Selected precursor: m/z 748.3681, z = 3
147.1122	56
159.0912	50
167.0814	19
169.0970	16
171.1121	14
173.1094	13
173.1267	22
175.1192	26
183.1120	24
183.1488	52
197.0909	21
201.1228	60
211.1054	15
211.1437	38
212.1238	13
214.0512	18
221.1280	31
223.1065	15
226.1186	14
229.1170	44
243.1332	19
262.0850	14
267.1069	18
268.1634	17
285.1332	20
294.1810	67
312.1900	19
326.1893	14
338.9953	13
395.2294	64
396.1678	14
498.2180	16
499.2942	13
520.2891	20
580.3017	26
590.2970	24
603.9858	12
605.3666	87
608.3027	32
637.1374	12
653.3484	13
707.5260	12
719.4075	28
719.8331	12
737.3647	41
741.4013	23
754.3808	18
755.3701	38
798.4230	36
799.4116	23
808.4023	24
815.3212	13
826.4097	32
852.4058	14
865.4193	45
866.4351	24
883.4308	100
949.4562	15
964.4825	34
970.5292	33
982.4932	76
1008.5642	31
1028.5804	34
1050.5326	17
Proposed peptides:
1) EVLEHFAGVFTM(ox)M(ox)NPLTFK (very high)
PTMs: oxidation on M12 and oxidation on M13
Theoretical neutral mass: 2242.0802 Da
Matched intensity: 60%
Bond coverage: 12 of 18
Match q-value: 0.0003
Protein match: Transformation/transcription domain-associated protein (TRRAP, Q9Y4A5)
Protein positions: 630-648
Species: Homo sapiens
Neutral mass: 2242.082 Da
Order not fixed by the main ion series: E1-V2, L3-H5, F10-M12, P15-L16
Fragment assignments: y1 (147.1122), PL-CO internal (183.1488), a2 (201.1228), b2-H2O (211.1054), PL internal (211.1437), b2 (229.1170), LE internal (243.1332), M(ox)N internal (262.0850), EH internal (267.1069), HF internal (285.1332), y2 (294.1810), PLT internal (312.1900), y3 (395.2294), b5-H2O (590.2970), y5 (605.3666), b5 (608.3027), y6 (719.4075), b6-H2O (737.3647), b6 (755.3701), b7-H2O (808.4023), b7 (826.4097), b8-H2O (865.4193), y7 (866.4351), b8 (883.4308), b9-H2O (964.4825), b9 (982.4932), y9-CH4SO (1050.5326)

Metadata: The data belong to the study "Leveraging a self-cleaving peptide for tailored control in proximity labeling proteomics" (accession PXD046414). Sample species: Homo sapiens. The sample: material: cells; extract: streptavidin pull-down of biotinylated proteins. Cleaved with trypsin. The peptides were measured on Q Exactive HF. The peak lists were processed by MaxQuant, which moves fragments of known charge to their 1+ m/z.